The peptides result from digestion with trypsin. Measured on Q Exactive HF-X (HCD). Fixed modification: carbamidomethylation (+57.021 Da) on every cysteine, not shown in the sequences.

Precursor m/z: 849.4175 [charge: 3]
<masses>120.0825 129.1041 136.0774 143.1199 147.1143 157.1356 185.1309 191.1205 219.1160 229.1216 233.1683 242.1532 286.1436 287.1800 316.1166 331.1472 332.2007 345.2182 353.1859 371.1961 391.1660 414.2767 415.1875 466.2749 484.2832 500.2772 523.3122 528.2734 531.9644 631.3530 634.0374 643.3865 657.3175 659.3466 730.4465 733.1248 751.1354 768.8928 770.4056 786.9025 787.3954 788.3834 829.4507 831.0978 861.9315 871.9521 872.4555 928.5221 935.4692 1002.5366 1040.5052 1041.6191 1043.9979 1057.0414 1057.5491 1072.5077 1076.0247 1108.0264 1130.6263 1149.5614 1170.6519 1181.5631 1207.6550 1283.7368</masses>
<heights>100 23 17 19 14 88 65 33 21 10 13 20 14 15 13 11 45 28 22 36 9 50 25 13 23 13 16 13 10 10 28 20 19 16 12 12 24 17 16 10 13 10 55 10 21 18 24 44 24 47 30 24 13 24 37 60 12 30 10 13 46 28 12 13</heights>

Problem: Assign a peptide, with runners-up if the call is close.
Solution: AIFAGGCFWCM[Oxidation]VKPFDTQPGIK, probability 99%

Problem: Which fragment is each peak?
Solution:
y1	147.1143
y4	414.2767
y6	643.3865
y9	1002.5366
y10	1130.6263
y13 2+	768.8928
y14 2+	861.9315
y15 2+	935.4692
y17 2+	1043.9979
y18 2+	1072.5077
y19 2+	1108.0264
y20 2+	1181.5631
b2	185.1309
b3	332.2007
y1-H2O	129.1041
y7-NH3 2+	371.1961
y18-CH4SO 2+	1040.5052
y19-CH4SO 2+	1076.0247
y20-CH4SO 2+	1149.5614
a2	157.1356
FA-CO internal	191.1205
FA internal	219.1160
F immonium	120.0825
Looks chimeric with: VGEEIEIVGINEAPTK, 2+, precursor 849.46. Ions: b3 286.1436, y3 345.2182, b4 415.1875, b5 528.2734, b6 657.3175, y6 659.3466, b7 770.4056, y8 829.4507, y9 928.5221, y11 1170.6519, y12 1283.7368